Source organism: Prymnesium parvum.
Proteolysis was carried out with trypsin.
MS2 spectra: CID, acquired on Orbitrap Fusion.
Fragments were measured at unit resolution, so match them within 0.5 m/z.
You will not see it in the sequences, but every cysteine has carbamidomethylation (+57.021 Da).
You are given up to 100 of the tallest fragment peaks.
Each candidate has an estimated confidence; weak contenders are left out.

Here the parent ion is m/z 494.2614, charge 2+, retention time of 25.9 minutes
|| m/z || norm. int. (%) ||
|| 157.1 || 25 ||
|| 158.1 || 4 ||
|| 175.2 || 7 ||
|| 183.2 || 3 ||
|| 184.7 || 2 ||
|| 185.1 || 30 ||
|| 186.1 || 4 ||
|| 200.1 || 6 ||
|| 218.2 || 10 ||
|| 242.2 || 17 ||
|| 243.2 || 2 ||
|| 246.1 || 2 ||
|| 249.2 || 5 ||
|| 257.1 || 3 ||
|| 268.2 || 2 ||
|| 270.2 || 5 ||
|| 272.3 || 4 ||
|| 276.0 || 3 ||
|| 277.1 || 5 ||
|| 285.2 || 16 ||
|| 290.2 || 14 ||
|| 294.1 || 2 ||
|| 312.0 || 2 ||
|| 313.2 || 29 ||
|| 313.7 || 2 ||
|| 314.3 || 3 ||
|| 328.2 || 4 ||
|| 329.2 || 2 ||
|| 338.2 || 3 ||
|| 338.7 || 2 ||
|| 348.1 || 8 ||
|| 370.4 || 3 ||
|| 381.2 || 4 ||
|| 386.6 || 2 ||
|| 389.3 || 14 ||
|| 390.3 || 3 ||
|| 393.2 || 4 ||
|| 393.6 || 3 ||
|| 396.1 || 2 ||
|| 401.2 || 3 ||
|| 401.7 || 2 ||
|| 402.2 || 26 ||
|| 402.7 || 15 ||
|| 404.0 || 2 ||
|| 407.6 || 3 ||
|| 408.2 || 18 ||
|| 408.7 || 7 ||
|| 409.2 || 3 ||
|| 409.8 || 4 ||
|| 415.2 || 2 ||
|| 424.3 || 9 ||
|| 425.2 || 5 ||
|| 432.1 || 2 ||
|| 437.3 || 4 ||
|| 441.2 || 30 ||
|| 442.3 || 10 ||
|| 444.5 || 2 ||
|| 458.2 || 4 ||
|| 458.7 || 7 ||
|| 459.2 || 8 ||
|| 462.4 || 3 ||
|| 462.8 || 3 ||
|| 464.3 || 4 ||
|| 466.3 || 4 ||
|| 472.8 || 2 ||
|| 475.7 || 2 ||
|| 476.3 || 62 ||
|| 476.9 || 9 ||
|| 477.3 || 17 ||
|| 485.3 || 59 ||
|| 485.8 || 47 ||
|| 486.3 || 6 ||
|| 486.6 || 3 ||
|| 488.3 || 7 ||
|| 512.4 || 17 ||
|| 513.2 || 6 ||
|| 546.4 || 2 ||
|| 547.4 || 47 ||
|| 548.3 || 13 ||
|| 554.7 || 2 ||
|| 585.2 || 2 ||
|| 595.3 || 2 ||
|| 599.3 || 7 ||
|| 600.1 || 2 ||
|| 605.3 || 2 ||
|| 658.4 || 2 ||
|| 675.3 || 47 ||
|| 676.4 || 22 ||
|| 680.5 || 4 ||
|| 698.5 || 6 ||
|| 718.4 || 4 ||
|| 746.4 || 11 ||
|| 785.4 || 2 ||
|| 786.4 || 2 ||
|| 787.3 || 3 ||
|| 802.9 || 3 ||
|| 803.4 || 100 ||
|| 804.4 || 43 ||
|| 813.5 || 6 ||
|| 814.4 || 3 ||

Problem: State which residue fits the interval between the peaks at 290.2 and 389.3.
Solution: A difference of 99.1 is observed; it matches valine (V), residue mass 99.1.

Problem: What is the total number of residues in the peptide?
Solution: It contains 10 residues.

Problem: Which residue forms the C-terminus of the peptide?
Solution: Arginine, written R.

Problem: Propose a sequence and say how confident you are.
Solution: ALGAQASVDR (high)

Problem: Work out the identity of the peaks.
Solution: 175.2 = y1+ | 290.2 = y2+ | 389.3 = y3+ | 476.3 = y4+ | 547.4 = y5+ | 675.3 = y6+ | 746.4 = y7+ | 803.4 = y8+ | 402.2 = y8++ | 185.1 = b2+ | 242.2 = b3+ | 313.2 = b4+ | 441.2 = b5+ | 512.4 = b6+ | 599.3 = b7+ | 698.5 = b8+ | 813.5 = b9+ | 458.2 = y4-H2O+ | 424.3 = b5-NH3+ | 680.5 = b8-H2O+ | 285.2 = a4+ | 157.1 = a2+ or y1-H2O+ | 485.3 = precursor-H2O++ | 390.3 = y3+ iso1 | 442.3 = b5+ iso1 | 513.2 = b6+ iso1 | 548.3 = y5+ iso1 | 600.1 = b7+ iso1 | 676.4 = y6+ iso1 | 804.4 = y8+ iso1 | 814.4 = b9+ iso1

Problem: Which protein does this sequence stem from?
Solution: Uncharacterized protein (AB1Y20_010797, A0AB34IPJ1), residues 78 to 87.